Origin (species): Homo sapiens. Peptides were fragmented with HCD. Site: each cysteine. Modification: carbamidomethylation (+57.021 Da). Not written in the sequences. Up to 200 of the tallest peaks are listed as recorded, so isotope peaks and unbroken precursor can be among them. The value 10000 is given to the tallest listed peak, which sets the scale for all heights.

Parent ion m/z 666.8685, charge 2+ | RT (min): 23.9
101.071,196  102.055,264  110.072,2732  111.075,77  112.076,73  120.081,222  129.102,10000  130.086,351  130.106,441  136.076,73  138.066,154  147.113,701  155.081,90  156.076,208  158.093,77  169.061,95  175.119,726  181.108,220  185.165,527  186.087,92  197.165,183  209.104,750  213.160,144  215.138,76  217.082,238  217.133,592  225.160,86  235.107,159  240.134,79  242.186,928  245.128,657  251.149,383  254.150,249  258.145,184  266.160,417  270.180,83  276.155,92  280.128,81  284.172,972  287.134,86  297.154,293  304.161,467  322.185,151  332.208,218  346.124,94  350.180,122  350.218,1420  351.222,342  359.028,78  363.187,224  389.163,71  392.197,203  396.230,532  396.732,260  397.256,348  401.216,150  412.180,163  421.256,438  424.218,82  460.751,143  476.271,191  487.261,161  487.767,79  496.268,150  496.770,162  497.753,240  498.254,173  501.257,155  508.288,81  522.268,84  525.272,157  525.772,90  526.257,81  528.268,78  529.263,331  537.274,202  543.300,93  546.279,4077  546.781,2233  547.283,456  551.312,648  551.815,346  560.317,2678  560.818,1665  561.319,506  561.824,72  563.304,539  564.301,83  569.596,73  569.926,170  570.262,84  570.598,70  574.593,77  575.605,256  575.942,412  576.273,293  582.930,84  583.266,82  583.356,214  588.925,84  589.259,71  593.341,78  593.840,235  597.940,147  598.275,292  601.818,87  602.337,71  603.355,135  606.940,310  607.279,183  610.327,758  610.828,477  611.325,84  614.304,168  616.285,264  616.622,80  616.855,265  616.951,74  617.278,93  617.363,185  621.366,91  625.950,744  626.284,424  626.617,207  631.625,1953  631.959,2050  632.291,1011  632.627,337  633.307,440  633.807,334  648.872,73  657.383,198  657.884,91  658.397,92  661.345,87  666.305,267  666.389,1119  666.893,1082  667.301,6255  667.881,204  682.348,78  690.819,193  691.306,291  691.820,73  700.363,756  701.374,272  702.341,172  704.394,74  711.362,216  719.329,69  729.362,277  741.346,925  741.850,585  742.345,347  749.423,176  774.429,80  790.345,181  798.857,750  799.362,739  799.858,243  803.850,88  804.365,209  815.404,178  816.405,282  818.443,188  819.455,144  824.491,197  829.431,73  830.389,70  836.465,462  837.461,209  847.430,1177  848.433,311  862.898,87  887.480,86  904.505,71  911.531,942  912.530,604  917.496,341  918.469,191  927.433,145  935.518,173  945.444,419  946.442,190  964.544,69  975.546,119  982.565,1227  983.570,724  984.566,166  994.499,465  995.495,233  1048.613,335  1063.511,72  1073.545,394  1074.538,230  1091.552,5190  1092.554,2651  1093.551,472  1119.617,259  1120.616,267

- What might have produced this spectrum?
  IKPFFHSLSEK
Estimated probability: 0.99

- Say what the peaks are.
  {"102.055": "immonium E", "110.072": "immonium H", "111.075": "immonium H+i", "120.081": "immonium F", "129.102": "y1-18", "130.086": "y1-17", "130.106": "y1-18+i", "147.113": "y1", "225.160": "b2-17", "242.186": "b2", "258.145": "y2-18", "276.155": "y2", "363.187": "y3", "392.197": "int PFF", "424.218": "y7^2", "476.271": "y4", "497.753": "y8^2", "498.254": "y8^2+i", "537.274": "y9-18^2", "546.279": "y9^2", "546.781": "y9^2+i", "547.283": "y9^2+2i", "563.304": "y5", "601.818": "y10-17^2", "610.327": "y10^2", "610.828": "y10^2+i", "611.325": "y10^2+2i", "616.285": "int PFFHS", "682.348": "y6-18", "700.363": "y6", "847.430": "y7", "848.433": "y7+i", "994.499": "y8", "995.495": "y8+i", "1073.545": "y9-18", "1091.552": "y9", "1092.554": "y9+i", "1093.551": "y9+2i"}

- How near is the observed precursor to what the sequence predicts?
  The error is -1.0 ppm relative to the theoretical m/z of 666.8692.